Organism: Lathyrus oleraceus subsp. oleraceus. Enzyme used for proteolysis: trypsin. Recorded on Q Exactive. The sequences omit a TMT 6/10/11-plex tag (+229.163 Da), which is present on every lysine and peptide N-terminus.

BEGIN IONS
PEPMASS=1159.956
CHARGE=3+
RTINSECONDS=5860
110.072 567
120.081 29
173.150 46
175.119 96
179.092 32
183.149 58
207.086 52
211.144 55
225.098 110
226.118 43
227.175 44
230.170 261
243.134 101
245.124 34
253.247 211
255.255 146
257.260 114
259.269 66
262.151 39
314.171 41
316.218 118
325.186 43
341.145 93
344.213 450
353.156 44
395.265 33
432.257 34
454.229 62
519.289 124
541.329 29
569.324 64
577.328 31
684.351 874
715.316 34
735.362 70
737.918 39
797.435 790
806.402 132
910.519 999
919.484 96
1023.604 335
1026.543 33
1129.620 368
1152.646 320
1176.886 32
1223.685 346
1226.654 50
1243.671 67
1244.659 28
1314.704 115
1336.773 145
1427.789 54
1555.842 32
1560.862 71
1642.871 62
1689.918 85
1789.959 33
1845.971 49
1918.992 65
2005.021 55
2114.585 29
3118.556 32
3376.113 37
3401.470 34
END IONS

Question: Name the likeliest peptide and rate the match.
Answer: NPQDLLLEAIHSAGFSGALANPLLASESAVSR
Assignment confidence: secure

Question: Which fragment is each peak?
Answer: 110.072 is imm. H, 120.081 is imm. F, 175.119 is y1, 183.149 is internal PL-28, 207.086 is internal HS-18, 211.144 is internal PL, 225.098 is internal HS, 226.118 is internal PQ, 227.175 is internal LL, 230.170 is intact tag, 243.134 is internal LE, 245.124 is y2-17, 262.151 is y2, 314.171 is internal LEA, 316.218 is a1, 325.186 is internal NPL, 341.145 is internal PQD, 344.213 is b1, 353.156 is internal HSAG, 395.265 is internal PLLA, 432.257 is y4, 454.229 is internal PQDL, 519.289 is y5, 541.329 is a3, 569.324 is b3, 684.351 is b4, 735.362 is y7, 797.435 is b5, 806.402 is y8, 910.519 is b6, 919.484 is y9, 1023.604 is b7, 1129.620 is y11, 1152.646 is b8, 1223.685 is b9, 1243.671 is y12, 1314.704 is y13, 1336.773 is b10, 1427.789 is y14, 1555.842 is y16, 1560.862 is b12, 1642.871 is y17, 1789.959 is y18, 2005.021 is y21

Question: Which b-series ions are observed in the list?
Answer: b1, b3, b4, b5, b6, b7, b8, b9, b10 and b12.